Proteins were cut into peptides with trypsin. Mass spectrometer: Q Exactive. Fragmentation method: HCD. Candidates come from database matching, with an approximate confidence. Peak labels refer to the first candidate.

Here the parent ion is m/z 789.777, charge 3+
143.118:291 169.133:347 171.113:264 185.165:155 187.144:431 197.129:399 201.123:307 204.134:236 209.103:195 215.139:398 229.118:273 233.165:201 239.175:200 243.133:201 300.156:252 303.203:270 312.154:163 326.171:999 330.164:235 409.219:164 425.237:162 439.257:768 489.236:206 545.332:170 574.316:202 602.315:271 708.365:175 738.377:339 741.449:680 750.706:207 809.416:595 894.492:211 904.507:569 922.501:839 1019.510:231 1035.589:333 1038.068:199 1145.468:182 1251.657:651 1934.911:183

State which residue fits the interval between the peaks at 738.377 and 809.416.
Observed difference: 71.039. Matching residue: alanine (A). Residue mass: 71.037.

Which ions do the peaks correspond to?
| m/z | ion |
|---|---|
| 204.134 | y2 |
| 303.203 | y3 |
| 545.332 | y5 |
| 741.449 | y7 |
| 904.507 | y8 |
| 215.139 | b2 |
| 738.377 | b7 |
| 809.416 | b8 |
| 922.501 | b9 |
| 1035.589 | b10 |
| 1251.657 | b12 |
| 197.129 | b2-H2O |
| 187.144 | a2 |
| 143.118 | internal AV-CO |
| 171.113 | internal AV |
| 201.123 | internal DL-CO |
| 229.118 | internal DL |
| 243.133 | internal EI |
| 300.156 | internal DAI |
| 312.154 | internal LTD-H2O |
| 326.171 | internal PVE |
| 330.164 | internal LTD |
| 409.219 | internal TAVH |
| 439.257 | internal PVEI |
| 489.236 | internal YPVE |

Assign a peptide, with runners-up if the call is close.
TLTAVHDAILTDLVYPVEIVGK
Chance of being right: 99%